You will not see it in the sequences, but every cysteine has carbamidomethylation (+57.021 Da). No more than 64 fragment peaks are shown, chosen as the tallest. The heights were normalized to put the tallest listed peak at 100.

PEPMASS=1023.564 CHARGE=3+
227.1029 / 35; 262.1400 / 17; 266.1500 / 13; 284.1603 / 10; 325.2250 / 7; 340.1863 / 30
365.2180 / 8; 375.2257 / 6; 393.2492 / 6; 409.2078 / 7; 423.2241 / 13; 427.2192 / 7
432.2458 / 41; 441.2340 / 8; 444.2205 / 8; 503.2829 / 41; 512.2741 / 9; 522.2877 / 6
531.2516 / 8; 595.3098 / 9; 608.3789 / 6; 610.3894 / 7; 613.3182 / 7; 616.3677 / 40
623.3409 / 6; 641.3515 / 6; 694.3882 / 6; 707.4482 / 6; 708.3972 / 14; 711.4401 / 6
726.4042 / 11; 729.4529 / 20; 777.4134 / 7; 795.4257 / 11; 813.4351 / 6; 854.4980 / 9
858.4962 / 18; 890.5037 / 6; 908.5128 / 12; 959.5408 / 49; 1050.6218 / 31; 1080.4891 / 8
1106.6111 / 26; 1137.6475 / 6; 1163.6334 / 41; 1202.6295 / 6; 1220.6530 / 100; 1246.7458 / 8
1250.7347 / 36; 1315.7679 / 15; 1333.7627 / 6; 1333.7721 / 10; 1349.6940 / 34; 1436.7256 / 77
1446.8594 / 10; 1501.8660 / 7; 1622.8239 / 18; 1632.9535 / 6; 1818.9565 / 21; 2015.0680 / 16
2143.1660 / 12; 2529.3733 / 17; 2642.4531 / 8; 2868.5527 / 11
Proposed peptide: SLPELTATLKPVPVSVSEGGFTEILAGLDK, confident, 99%
Theoretical neutral mass: 3067.6693 Da
Share of listed intensity explained: 80%
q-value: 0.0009
Protein match: Enoyl reductase (ER) domain-containing protein (BJF96_g7639, A0A2J8E3R8)
Residues the ladder does not order: S1-L2, P3-E4, A7-T8, P11-V12, P13-V14, S15-V16, D29-K30
What each peak is: 262.1400 -> y2, 375.2257 -> y3, 432.2458 -> y4, 503.2829 -> y5, 616.3677 -> y6, 729.4529 -> y7, 858.4962 -> y8, 959.5408 -> y9, 1106.6111 -> y10, 1163.6334 -> y11, 1220.6530 -> y12, 1349.6940 -> y13, 1436.7256 -> y14, 1622.8239 -> y16, 1818.9565 -> y18, 2015.0680 -> y20, 2143.1660 -> y21, 2529.3733 -> y25, 2642.4531 -> y26, 2868.5527 -> y28, 427.2192 -> b4, 641.3515 -> b6, 813.4351 -> b8, 1250.7347 -> b12, 1446.8594 -> b14, 1632.9535 -> b16, 711.4401 -> y7-18, 409.2078 -> b4-18, 522.2877 -> b5-18, 623.3409 -> b6-18, 795.4257 -> b8-18, 908.5128 -> b9-18, 227.1029 -> int(PE), 266.1500 -> int(PVS-18), 284.1603 -> int(PVS), 325.2250 -> int(KPV), 340.1863 -> int(LPE), 393.2492 -> int(PVPV), 441.2340 -> int(PELT), 512.2741 -> int(PELTA), 613.3182 -> int(PELTAT)

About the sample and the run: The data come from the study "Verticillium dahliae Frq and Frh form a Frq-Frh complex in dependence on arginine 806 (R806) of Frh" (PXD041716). The sample was prepared from Verticillium dahliae JR2. Experimental condition: strain: JR2; material: mycelium; medium: simulated xylem medium; time: 2 days; extract: GFP pull-down eluate. Proteolysis: trypsin. MS instrument: Q Exactive HF. Processing: isotope clusters collapsed and converted to charge 1; other peaks left as measured.